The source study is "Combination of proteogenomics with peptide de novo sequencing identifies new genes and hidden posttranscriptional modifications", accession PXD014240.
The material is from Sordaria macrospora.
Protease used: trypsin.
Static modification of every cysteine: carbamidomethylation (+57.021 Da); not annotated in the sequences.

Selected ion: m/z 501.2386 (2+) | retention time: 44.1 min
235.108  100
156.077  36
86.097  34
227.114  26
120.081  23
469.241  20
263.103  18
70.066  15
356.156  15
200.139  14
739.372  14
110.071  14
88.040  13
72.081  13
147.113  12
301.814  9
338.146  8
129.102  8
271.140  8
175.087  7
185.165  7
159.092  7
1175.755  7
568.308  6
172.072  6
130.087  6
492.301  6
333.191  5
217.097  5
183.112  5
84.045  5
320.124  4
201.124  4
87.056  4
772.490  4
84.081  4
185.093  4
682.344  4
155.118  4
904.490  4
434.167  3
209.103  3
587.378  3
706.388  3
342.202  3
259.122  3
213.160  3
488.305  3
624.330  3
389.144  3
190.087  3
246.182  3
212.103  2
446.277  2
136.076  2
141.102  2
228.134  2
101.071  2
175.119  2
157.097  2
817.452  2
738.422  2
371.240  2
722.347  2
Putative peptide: DFGNVIEAH (confident, 99%)
Modified residues: none | Chemical formula: C44H64N12O15 | Mass error: +1.2 ppm | Share of listed intensity explained: 68% | Cleavages seen: 7 of 8 | Source protein: Methionine aminopeptidase (SMACR_05865, A0A8S8ZI59) | Termini: one end was not made by the enzyme | Order taken from the database: D1-F2
Labelled peaks: 72.081 -> Imm-V | 84.045 -> Imm-E-H2O | 86.097 -> Imm-L/I | 87.056 -> Imm-N | 88.040 -> a(1) | 110.071 -> Imm-H | 120.081 -> Imm-F | 156.077 -> y(1) | 172.072 -> int GN | 185.165 -> int VI-CO | 209.103 -> y(2)-H2O | 213.160 -> int VI | 227.114 -> y(2) | 235.108 -> a(2) | 263.103 -> b(2) | 271.140 -> int GNV | 320.124 -> b(3) | 338.146 -> y(3)-H2O | 342.202 -> int VIE | 356.156 -> y(3) | 434.167 -> b(4) | 469.241 -> y(4) | 568.308 -> y(5) | 722.347 -> y(7)-NH3 | 739.372 -> y(7)